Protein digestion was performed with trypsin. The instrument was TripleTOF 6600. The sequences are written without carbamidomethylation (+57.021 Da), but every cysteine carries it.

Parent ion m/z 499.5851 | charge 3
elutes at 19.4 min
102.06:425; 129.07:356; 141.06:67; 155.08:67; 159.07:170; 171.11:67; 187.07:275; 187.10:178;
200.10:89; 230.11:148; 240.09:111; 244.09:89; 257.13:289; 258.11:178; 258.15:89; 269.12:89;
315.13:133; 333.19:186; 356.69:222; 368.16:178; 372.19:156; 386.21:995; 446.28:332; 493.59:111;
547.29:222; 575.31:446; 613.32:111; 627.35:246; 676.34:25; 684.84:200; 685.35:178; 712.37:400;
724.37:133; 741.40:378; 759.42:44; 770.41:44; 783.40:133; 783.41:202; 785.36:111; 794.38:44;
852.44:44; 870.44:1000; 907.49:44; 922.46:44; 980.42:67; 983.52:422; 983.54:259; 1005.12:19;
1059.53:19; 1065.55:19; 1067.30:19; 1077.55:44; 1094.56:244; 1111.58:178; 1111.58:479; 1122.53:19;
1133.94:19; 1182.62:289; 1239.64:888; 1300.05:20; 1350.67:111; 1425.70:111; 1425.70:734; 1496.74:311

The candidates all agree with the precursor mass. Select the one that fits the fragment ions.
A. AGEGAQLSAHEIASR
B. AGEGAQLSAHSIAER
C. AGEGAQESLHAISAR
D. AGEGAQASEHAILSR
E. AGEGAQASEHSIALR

A, sequence AGEGAQLSAHEIASR. Compare the matched b and y ions: 16 for A, 14 for B, 12 for C, 10 for D and 9 for E.

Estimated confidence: 99%
Ion assignments: {"y3": 333.19, "y4": 446.28, "y5": 575.31, "y6": 712.37, "y6++": 356.69, "y7": 783.41, "y8": 870.44, "y9": 983.54, "y10": 1111.58, "y11": 1182.62, "y12": 1239.64, "y13++": 684.84, "y14": 1425.70, "b2": 129.07, "b3": 258.11, "b4": 315.13, "y8-H2O": 852.44, "y10-NH3": 1094.56, "y10-H2O++": 547.29, "y13-H2O": 1350.67, "y13-NH3++": 676.34, "b3-H2O": 240.09, "b5-H2O": 368.16, "precursor-H2O+++": 493.59, "precursor": 1496.74, "internal-GE": 187.07, "internal-AQ": 200.10, "internal-GEG": 244.09, "internal-GAQ": 257.13, "E immonium": 102.06}